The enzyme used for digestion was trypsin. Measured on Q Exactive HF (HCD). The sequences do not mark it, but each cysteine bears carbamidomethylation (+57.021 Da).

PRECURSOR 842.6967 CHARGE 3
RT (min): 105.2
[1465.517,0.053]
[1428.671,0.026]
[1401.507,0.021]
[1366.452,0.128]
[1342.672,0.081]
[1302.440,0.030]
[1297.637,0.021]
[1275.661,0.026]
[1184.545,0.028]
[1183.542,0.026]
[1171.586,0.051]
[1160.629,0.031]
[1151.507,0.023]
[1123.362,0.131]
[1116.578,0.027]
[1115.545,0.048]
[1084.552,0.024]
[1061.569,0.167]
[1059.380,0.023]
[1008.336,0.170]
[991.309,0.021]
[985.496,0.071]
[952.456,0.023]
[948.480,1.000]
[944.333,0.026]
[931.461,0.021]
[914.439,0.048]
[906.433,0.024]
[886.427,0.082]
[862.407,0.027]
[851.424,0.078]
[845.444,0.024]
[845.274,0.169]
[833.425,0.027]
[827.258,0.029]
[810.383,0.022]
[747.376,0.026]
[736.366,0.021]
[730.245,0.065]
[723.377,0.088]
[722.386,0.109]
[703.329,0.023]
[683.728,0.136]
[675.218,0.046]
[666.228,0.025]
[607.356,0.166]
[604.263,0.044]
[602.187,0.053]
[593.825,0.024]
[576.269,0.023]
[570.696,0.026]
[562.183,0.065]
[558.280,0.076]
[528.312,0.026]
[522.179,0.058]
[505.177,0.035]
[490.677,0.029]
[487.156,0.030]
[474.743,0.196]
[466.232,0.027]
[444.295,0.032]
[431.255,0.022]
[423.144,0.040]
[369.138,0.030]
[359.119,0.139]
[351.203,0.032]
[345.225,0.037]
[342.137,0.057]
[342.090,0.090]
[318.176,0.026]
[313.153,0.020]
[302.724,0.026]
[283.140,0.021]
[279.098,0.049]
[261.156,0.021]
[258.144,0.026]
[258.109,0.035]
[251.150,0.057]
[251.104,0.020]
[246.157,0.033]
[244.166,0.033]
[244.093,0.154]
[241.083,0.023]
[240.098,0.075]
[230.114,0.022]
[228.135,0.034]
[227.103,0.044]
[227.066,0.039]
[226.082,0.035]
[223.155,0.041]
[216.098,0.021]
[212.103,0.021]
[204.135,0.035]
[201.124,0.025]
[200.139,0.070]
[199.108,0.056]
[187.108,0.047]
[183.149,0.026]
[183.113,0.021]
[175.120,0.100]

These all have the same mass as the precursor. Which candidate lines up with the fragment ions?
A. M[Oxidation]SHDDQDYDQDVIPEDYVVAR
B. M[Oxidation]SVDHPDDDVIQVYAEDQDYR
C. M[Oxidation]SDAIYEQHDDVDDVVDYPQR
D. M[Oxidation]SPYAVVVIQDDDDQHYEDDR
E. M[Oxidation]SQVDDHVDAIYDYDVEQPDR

Which one? A, M[Oxidation]SHDDQDYDQDVIPEDYVVAR. For the b and y ions, the match counts are 23 for A, 1 for B, 1 for C, 1 for D and 1 for E.

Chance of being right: 99%
Peak annotations: 175.120 is y1 | 246.157 is y2 | 345.225 is y3 | 444.295 is y4 | 607.356 is y5 | 722.386 is y6 | 851.424 is y7 | 948.480 is y8 | 474.743 is y8²⁺ | 1061.569 is y9 | 1160.629 is y10 | 1275.661 is y11 | 487.156 is b4 | 602.187 is b5 | 730.245 is b6 | 845.274 is b7 | 423.144 is b7²⁺ | 1008.336 is b8 | 1123.362 is b9 | 562.183 is b9²⁺ | 1366.452 is b11 | 683.728 is b11²⁺ | 1465.517 is b12 | 833.425 is y7-H2O | 931.461 is y8-NH3 | 466.232 is y8-NH3²⁺ | 827.258 is b7-H2O | 944.333 is b8-CH4SO | 991.309 is b8-NH3 | 675.218 is b11-NH3²⁺ | 199.108 is internal-PE-CO | 216.098 is internal-DQ-CO | 227.103 is internal-PE | 244.093 is internal-DQ | 251.104 is internal-DY-CO | 279.098 is internal-DY | 359.119 is internal-DDQ | 522.179 is internal-DQDY | 604.263 is internal-PEDYV | 703.329 is internal-PEDYVV